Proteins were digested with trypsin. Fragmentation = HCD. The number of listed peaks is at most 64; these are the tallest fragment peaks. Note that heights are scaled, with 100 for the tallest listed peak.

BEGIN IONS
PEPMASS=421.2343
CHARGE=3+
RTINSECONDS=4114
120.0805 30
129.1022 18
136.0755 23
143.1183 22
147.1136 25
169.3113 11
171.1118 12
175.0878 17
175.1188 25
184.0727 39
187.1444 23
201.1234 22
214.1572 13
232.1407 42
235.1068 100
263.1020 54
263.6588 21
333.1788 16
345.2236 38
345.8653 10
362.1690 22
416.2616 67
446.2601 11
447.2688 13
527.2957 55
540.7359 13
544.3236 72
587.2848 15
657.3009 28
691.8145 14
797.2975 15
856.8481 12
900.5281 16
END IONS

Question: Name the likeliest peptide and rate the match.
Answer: {"DFVAATIQAIGR": 0.99}

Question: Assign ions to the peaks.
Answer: {"235.1068": "a2", "544.3236": "y5", "416.2616": "y4", "527.2957": "y5-NH3", "263.1020": "b2", "232.1407": "y2", "345.2236": "y3", "120.0805": "imm. F", "175.1188": "y1", "143.1183": "int(VA-CO)", "362.1690": "b3", "900.5281": "y9", "587.2848": "b6-H2O", "171.1118": "int(VA)"}

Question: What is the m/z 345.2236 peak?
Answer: The peak at m/z 345.2236 comes from y3, that is, the last 3 residues (IGR), charge 1+.

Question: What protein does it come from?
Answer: AP-3 complex subunit beta-2 (AP3B2, Q13367, Homo sapiens), residues 424 to 435 (not unique: other genes encoding it, 1).

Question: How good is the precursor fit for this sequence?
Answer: Error -1.2 ppm vs. calculated m/z 421.2348.